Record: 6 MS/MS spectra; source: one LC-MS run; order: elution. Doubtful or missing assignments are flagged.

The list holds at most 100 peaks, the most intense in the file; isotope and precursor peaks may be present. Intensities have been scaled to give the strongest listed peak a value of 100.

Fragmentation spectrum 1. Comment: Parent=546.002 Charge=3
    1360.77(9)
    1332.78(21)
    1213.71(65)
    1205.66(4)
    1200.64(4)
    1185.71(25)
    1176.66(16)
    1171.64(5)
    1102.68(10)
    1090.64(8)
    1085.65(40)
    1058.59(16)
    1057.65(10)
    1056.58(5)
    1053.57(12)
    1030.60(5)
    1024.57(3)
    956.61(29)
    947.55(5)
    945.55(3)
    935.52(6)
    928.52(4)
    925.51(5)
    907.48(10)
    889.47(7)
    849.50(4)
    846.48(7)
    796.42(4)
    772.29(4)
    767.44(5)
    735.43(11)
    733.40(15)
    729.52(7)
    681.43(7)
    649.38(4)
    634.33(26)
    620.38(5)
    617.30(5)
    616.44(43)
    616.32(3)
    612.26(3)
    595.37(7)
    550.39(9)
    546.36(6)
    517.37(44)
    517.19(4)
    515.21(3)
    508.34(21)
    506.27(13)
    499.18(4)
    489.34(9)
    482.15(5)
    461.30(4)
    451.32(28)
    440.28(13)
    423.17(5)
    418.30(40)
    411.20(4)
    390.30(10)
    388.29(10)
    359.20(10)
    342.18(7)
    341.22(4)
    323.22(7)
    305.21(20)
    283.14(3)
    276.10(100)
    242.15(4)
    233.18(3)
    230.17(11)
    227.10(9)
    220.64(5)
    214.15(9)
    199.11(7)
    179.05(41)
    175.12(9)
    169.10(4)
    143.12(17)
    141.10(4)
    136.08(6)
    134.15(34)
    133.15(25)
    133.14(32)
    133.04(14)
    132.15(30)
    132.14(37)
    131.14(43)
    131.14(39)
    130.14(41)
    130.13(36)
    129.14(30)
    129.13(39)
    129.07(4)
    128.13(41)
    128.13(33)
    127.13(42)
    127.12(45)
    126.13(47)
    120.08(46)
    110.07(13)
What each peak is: 126.13 is reporter ion, 127.12 is reporter ion, 127.13 is reporter ion, 128.13 is reporter ion, 128.13 is reporter ion, 129.13 is reporter ion, 129.14 is reporter ion, 130.13 is reporter ion, 130.14 is reporter ion, 131.14 is reporter ion, 131.14 is reporter ion, 132.14 is reporter ion, 132.15 is reporter ion, 133.14 is reporter ion, 133.15 is reporter ion, 134.15 is reporter ion, 305.21 is intact tag, 390.30 is a1, 418.30 is b1, 451.32 is y1, 508.34 is y2, 517.37 is b2, 595.37 is y3, 616.44 is b3, 729.52 is b4, 735.43 is y5, 889.47 is y7-H2O, 907.48 is y7
Leading candidate: (+304.21)-IVVLGDGT(-18.01)SGK(+304.21)
Confidence in the match: likely, 75%
Runners-up: (+304.21)-IVVLGD(-18.01)GTSGK(+304.21), unlikely, 10%
The doubt is over which residue is modified.

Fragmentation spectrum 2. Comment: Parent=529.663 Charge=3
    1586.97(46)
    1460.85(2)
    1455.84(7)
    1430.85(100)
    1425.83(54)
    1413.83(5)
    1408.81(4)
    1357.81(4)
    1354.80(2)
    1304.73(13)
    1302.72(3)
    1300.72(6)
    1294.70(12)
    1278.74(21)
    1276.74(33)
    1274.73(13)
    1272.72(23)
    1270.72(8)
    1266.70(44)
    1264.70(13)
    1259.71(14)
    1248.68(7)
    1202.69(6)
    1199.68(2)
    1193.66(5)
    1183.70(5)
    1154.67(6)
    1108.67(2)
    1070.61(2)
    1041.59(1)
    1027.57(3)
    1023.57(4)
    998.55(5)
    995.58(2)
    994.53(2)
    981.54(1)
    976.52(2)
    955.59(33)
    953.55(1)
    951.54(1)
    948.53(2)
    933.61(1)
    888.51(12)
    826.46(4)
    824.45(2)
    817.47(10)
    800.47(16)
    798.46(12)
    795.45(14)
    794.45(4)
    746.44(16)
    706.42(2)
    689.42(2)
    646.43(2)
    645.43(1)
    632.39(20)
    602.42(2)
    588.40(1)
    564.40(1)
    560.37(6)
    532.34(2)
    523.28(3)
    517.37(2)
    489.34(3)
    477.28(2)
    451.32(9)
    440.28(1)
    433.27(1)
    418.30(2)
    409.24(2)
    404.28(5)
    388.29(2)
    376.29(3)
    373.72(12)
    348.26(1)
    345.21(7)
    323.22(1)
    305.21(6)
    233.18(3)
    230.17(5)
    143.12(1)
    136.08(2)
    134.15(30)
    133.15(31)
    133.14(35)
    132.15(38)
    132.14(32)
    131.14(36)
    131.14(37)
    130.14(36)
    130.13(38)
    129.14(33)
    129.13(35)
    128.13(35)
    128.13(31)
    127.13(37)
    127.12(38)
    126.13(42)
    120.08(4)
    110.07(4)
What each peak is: 126.13 is reporter ion, 127.12 is reporter ion, 127.13 is reporter ion, 128.13 is reporter ion, 128.13 is reporter ion, 129.13 is reporter ion, 129.14 is reporter ion, 130.13 is reporter ion, 130.14 is reporter ion, 131.14 is reporter ion, 131.14 is reporter ion, 132.14 is reporter ion, 132.15 is reporter ion, 133.14 is reporter ion, 133.15 is reporter ion, 134.15 is reporter ion, 305.21 is intact tag, 376.29 is a1, 404.28 is b1, 451.32 is y1, 517.37 is b2, 564.40 is y2, 933.61 is y5, 995.58 is a6, 1023.57 is b6, 1070.61 is y6, 1183.70 is y7, 1586.97 is precursor
Leading candidate: (+304.21)-VLDLQQIK(+304.21), carrying a sodium ion in place of a proton (+21.982 Da) at an undetermined site
Confidence in the match: possible, 40%

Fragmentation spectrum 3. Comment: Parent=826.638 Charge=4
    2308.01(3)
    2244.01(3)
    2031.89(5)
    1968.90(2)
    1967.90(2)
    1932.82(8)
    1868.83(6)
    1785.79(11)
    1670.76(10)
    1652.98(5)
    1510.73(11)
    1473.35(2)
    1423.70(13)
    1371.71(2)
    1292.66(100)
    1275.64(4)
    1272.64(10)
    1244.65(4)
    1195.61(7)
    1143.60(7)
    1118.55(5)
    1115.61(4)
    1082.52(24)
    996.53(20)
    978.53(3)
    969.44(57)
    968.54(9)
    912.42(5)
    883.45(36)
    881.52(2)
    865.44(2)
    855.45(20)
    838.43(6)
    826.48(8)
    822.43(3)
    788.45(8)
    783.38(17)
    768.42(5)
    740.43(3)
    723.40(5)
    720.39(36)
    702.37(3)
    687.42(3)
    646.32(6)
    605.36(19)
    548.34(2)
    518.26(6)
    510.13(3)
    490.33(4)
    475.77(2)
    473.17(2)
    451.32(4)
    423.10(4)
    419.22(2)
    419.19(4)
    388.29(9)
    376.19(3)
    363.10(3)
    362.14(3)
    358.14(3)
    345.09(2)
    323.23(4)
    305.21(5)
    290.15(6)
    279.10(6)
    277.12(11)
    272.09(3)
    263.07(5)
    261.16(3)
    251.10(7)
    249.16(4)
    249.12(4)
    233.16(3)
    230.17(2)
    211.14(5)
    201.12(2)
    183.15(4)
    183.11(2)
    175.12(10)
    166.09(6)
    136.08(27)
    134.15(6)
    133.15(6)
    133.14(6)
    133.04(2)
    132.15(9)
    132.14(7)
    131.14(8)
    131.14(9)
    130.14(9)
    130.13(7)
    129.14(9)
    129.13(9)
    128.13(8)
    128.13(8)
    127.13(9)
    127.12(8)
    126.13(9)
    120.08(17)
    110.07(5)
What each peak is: 110.07 is imm. H, 120.08 is imm. F, 126.13 is reporter ion, 127.12 is reporter ion, 127.13 is reporter ion, 128.13 is reporter ion, 128.13 is reporter ion, 129.13 is reporter ion, 129.14 is reporter ion, 130.13 is reporter ion, 130.14 is reporter ion, 131.14 is reporter ion, 131.14 is reporter ion, 132.14 is reporter ion, 132.15 is reporter ion, 133.04 is imm. C(cam), 133.14 is reporter ion, 133.15 is reporter ion, 134.15 is reporter ion, 136.08 is imm. Y, 175.12 is y1, 183.15 is int. PL-CO, 211.14 is int. PL, 233.16 is int. IF-CO, 249.12 is int. FE-CO, 251.10 is int. DY-CO, 261.16 is int. IF, 263.07 is int. M(+15.99)D, 277.12 is int. FE, 279.10 is int. DY, 290.15 is y2, 305.21 is intact tag, 345.09 is int. DC(+57.02)S-H2O, 362.14 is int. VM(+15.99)D, 363.10 is int. DC(+57.02)S, 376.19 is int. FEV, 419.19 is y3, 423.10 is int. M(+15.99)DC(+57.02), 490.33 is int. GK(+304.21), 510.13 is int. M(+15.99)DC(+57.02)S, 518.26 is y4, 548.34 is int. K(+304.21)D, 605.36 is b3, 646.32 is y5, 702.37 is b4-H2O, 720.39 is b4, 768.42 is int. GK(+304.21)DY, 783.38 is y6, 855.45 is a5, 865.44 is b5-H2O, 883.45 is b5, 912.42 is y7, 968.54 is a6, 969.44 is y8, 978.53 is b6-H2O, 996.53 is b6, 1082.52 is y9, 1115.61 is a7, 1143.60 is b7, 1195.61 is y10, 1244.65 is a8, 1272.64 is b8, 1275.64 is y11-NH3, 1292.66 is y11, 1371.71 is b9, 1423.70 is y12, 1510.73 is y13, 1670.76 is y14, 1785.79 is y15, 1868.83 is y16-CH4SO, 1932.82 is y16, 1967.90 is y17-CH4SO, 1968.90 is y17-CH4SO iso1, 2031.89 is y17, 2244.01 is y19-CH4SO, 2308.01 is y19
Leading candidate: DGK(+304.21)DYIFEVM(+15.99)DC(+57.02)SMPLIGEHQVEDR
Confidence in the match: confident, 99%

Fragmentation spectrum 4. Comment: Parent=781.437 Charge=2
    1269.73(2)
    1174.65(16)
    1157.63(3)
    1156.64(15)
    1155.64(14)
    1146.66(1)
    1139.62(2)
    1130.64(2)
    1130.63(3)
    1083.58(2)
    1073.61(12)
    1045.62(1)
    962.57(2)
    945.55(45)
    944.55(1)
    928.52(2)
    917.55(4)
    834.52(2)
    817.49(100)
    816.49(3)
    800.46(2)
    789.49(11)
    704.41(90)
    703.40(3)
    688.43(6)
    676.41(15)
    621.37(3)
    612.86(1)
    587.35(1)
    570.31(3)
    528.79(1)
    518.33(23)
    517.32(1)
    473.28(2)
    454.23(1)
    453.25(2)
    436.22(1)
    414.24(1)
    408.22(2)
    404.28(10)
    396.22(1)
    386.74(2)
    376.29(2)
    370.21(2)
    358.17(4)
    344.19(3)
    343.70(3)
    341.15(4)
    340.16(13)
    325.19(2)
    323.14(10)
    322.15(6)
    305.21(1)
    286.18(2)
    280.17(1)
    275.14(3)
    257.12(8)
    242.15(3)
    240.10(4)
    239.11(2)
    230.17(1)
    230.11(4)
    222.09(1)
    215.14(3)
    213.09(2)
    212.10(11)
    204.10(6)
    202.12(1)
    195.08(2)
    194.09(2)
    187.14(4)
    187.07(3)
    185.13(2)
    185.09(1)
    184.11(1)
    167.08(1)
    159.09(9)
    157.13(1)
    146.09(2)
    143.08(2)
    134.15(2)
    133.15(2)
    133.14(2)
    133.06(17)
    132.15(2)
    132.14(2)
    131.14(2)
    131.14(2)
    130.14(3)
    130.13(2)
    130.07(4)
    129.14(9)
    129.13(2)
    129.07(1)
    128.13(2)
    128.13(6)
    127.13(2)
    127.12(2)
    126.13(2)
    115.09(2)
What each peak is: 115.09 is int. AA-CO, 126.13 is reporter ion, 127.12 is reporter ion, 127.13 is reporter ion, 128.13 is reporter ion, 128.13 is reporter ion, 129.13 is reporter ion, 129.14 is reporter ion, 130.13 is reporter ion, 130.14 is reporter ion, 131.14 is reporter ion, 131.14 is reporter ion, 132.14 is reporter ion, 132.15 is reporter ion, 133.14 is reporter ion, 133.15 is reporter ion, 134.15 is reporter ion, 143.08 is int. AA, 157.13 is int. IA-CO, 159.09 is imm. W, 185.13 is int. IA, 187.07 is y2-NH3, 187.14 is int. TI-CO, 202.12 is int. QT-CO, 204.10 is y2, 212.10 is int. QT-H2O, 215.14 is int. TI, 230.11 is int. QT, 242.15 is int. IQ, 257.12 is y3-H2O, 275.14 is y3, 286.18 is int. TIA, 305.21 is intact tag, 340.16 is int. QQT-H2O, 358.17 is int. QQT, 370.21 is y4-H2O, 376.29 is a1, 404.28 is b1, 414.24 is int. QTIA, 518.33 is b2, 676.41 is a3, 704.41 is b3, 789.49 is a4, 800.46 is b4-NH3, 817.49 is b4, 917.55 is a5, 928.52 is b5-NH3, 945.55 is b5, 1045.62 is a6, 1073.61 is b6, 1146.66 is a7, 1156.64 is b7-H2O, 1174.65 is b7, 1269.73 is b8-H2O
Leading candidate: (+304.21)-VNWIQQTIAAN
Confidence in the match: confident, 99%

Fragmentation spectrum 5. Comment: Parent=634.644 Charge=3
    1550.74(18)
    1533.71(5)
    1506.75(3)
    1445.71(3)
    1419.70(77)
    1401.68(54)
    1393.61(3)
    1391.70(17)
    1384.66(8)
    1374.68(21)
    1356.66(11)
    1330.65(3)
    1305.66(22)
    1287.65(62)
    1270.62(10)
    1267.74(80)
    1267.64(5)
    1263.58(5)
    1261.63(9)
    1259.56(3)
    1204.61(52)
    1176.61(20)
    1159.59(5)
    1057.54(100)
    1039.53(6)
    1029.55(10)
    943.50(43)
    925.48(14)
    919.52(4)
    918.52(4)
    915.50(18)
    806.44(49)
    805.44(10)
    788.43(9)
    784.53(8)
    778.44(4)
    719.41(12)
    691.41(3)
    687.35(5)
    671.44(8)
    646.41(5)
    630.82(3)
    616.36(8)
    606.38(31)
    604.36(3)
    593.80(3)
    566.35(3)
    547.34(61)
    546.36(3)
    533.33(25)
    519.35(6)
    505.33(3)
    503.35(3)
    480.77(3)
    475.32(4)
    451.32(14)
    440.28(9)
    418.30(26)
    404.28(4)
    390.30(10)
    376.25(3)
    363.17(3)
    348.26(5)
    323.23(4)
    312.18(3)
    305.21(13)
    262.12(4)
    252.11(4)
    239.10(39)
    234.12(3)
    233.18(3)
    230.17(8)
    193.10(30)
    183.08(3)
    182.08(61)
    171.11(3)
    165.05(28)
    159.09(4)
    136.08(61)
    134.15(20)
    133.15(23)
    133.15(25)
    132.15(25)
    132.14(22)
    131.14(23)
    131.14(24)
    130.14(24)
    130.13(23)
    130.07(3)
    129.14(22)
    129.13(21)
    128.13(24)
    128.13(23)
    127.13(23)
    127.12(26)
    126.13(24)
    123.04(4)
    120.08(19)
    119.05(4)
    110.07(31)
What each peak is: 110.07 is imm. H, 120.08 is imm. F, 126.13 is reporter ion, 127.12 is reporter ion, 127.13 is reporter ion, 128.13 is reporter ion, 128.13 is reporter ion, 129.13 is reporter ion, 129.14 is reporter ion, 130.13 is reporter ion, 130.14 is reporter ion, 131.14 is reporter ion, 131.14 is reporter ion, 132.14 is reporter ion, 132.15 is reporter ion, 133.15 is reporter ion, 133.15 is reporter ion, 134.15 is reporter ion, 136.08 is imm. Y, 159.09 is imm. W, 171.11 is int. LG, 182.08 is y1, 183.08 is y1 iso1, 234.12 is int. NF-CO, 239.10 is y2, 252.11 is int. HN, 262.12 is int. NF, 305.21 is intact tag, 363.17 is int. NFT, 390.30 is a1, 418.30 is b1, 505.33 is a2, 533.33 is b2, 593.80 is b7-H2O²⁺, 691.41 is a3, 719.41 is b3, 778.44 is a4, 788.43 is b4-H2O, 806.44 is b4, 915.50 is a5, 925.48 is b5-H2O, 943.50 is b5, 1029.55 is a6, 1039.53 is b6-H2O, 1057.54 is b6, 1176.61 is a7, 1204.61 is b7, 1287.65 is b8-H2O, 1305.66 is b8, 1391.70 is a9, 1401.68 is b9-H2O, 1419.70 is b9, 1533.71 is b10-NH3, 1550.74 is b10
Leading candidate: (+304.21)-LDWSHNFTNMLGY
Confidence in the match: confident, 99%

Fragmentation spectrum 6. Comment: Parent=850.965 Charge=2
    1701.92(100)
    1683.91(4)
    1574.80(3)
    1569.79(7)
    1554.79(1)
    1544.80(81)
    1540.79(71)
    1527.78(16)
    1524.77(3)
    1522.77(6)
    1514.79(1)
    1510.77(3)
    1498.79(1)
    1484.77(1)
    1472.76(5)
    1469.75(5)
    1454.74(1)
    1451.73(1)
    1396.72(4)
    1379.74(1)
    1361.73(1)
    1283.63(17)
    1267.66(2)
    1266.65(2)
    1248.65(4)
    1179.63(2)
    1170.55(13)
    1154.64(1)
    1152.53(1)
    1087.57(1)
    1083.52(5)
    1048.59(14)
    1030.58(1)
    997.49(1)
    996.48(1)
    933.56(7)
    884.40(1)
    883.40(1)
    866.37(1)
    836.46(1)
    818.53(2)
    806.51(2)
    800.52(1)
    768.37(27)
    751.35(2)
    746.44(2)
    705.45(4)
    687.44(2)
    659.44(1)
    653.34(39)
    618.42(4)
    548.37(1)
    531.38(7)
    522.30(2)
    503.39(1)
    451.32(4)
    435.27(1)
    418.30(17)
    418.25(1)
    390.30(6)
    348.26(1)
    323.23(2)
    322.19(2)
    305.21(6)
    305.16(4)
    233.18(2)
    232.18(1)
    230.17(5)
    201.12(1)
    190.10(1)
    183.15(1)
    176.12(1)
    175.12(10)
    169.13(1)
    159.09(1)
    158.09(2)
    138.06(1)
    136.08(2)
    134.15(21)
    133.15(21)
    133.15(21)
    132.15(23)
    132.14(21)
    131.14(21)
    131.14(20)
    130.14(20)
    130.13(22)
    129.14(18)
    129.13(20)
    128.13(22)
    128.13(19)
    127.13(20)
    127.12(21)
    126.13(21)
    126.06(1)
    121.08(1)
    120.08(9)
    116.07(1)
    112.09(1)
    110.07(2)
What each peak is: 112.09 is imm. R-NH3, 120.08 is imm. F, 121.08 is imm. F iso1, 126.13 is reporter ion, 127.12 is reporter ion, 127.13 is reporter ion, 128.13 is reporter ion, 128.13 is reporter ion, 129.13 is reporter ion, 129.14 is reporter ion, 130.13 is reporter ion, 130.14 is reporter ion, 131.14 is reporter ion, 131.14 is reporter ion, 132.14 is reporter ion, 132.15 is reporter ion, 133.15 is reporter ion, 133.15 is reporter ion, 134.15 is reporter ion, 158.09 is y1-NH3, 175.12 is y1, 176.12 is y1 iso1, 305.16 is y2-NH3, 305.21 is intact tag, 322.19 is y2, 390.30 is a1, 418.25 is y3-NH3, 418.30 is b1, 435.27 is y3, 503.39 is a2, 522.30 is y4, 531.38 is b2, 618.42 is b3, 653.34 is y5, 687.44 is b4-H2O, 705.45 is b4, 751.35 is y6-NH3, 768.37 is y6, 800.52 is b5-H2O, 818.53 is b5, 866.37 is y7-NH3, 883.40 is y7, 884.40 is y7 iso1, 933.56 is b6, 996.48 is y8, 1030.58 is b7-H2O, 1048.59 is b7, 1083.52 is y9, 1152.53 is y10-H2O, 1170.55 is y10, 1179.63 is b8, 1248.65 is b9-H2O, 1266.65 is b9, 1283.63 is y11, 1361.73 is b10-H2O, 1379.74 is b10
Leading candidate: (+304.21)-LLSSLDDMSLFR
Confidence in the match: confident, 99%

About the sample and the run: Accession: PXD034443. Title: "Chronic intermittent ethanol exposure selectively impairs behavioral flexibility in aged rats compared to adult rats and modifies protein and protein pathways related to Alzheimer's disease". The biological source of the sample is Rattus norvegicus. Recorded for this sample: material: hippocampus; time: young adult (8 weeks old at start); tmt mix: ethanol gavage and water gavage rats; fraction: 13. Peptides were generated by digestion with trypsin. What were the spectra measured on? Q Exactive HF.